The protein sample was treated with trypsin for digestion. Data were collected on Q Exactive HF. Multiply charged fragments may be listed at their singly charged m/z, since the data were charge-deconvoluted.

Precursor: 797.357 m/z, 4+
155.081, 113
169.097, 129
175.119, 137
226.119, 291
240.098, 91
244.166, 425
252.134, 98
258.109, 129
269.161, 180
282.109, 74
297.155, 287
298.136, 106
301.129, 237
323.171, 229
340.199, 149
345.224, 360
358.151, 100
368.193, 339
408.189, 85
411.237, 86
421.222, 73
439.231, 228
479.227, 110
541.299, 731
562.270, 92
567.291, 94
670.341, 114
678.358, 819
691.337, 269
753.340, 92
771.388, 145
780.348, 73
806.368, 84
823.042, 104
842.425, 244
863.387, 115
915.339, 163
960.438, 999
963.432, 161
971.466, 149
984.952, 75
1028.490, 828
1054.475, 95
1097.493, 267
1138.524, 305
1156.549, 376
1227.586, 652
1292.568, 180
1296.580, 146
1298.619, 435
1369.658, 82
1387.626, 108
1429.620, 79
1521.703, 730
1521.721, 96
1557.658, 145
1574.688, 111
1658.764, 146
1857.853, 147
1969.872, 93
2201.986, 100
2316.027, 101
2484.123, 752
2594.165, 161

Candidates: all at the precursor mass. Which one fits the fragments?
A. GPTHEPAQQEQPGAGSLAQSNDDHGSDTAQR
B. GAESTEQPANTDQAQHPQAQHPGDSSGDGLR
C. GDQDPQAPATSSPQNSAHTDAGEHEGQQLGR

Answer B: GAESTEQPANTDQAQHPQAQHPGDSSGDGLR. Per candidate, the matched b and y ions number 3 for A, 15 for B and 3 for C.

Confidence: 99%
Assigned peaks: 175.119 is y1, 240.098 is b3-H2O, 258.109 is b3, 297.155 is int QPA, 345.224 is y3, 562.270 is int PQAQH, 691.337 is y7, 806.368 is y8, 863.387 is y9, 960.438 is y10, 984.952 is y19-NH3(2+), 1097.493 is y11, 1296.580 is y13, 1521.703 is y15, 1658.764 is y16, 1857.853 is y18, 2201.986 is y21, 2316.027 is y22, 2484.123 is y24, 2594.165 is y25-H2O